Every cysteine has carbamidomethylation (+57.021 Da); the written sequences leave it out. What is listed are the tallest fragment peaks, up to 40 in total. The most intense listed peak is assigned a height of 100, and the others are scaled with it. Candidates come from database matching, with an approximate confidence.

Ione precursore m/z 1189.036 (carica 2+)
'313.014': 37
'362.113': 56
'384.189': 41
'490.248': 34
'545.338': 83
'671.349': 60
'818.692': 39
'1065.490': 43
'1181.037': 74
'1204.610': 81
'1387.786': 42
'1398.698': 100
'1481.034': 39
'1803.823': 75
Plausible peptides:
1. NSCIVCNMGHSNTEIDVASLR (highly likely)
Mods: only the fixed ones; Molecular formula: C94H157N31O35S3; Calculated mass: 2376.0620 Da; Matched intensity: 56%; Cleavages seen: 6 of 20; From protein: Adenosylhomocysteinase 3 (AHCYL2, Q96HN2); Organism: Homo sapiens; Residues whose order the peaks leave open: N1-C3, I4-V5, C6-M8, S11-D16, V17-R21
Matched peaks: 362.113 is b3, 545.338 is y5, 671.349 is y12 2+, 1204.610 is y11, 1398.698 is y13, 1803.823 is y16

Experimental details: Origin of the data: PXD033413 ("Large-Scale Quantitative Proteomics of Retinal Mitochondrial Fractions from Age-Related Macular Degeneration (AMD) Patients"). Biological source: Homo sapiens. Recorded for this sample: material: retinal pigment epithelium, organelle-enriched fraction; clinical group: early AMD (Minnesota Grading System stage 2). Protease used: trypsin. Measurements were performed with Orbitrap Fusion Lumos as the instrument.